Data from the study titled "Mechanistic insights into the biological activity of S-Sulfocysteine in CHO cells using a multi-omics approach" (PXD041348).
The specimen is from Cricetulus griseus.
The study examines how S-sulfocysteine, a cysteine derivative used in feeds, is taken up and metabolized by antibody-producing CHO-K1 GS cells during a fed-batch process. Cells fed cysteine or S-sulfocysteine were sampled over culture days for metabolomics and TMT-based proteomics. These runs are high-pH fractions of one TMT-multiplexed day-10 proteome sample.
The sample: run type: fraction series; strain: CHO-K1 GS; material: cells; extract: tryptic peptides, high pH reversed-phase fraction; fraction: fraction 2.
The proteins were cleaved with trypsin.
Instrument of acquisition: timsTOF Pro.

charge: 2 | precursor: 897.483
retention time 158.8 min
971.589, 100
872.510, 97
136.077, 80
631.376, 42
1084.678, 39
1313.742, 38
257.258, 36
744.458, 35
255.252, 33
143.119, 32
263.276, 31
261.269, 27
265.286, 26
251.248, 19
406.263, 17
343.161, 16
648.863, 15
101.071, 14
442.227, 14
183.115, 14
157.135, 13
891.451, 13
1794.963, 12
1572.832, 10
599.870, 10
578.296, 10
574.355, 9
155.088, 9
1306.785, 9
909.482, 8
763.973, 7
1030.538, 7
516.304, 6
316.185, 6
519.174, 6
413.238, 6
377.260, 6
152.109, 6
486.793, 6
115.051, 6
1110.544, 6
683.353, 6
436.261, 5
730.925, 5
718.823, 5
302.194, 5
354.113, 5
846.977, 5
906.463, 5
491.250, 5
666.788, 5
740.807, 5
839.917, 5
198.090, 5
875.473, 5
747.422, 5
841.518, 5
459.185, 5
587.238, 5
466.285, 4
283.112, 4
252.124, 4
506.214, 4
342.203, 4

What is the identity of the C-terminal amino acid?
D, that is, aspartate.

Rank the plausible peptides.
[TMTpro]-TPAGLQVLNDYLAD, almost certain

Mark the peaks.
mz,ion
101.071,Q immonium
136.077,Y immonium
343.161,internal LND
406.263,b1
574.355,b3
631.376,b4
744.458,b5
872.510,b6
971.589,b7
1084.678,b8
1313.742,b10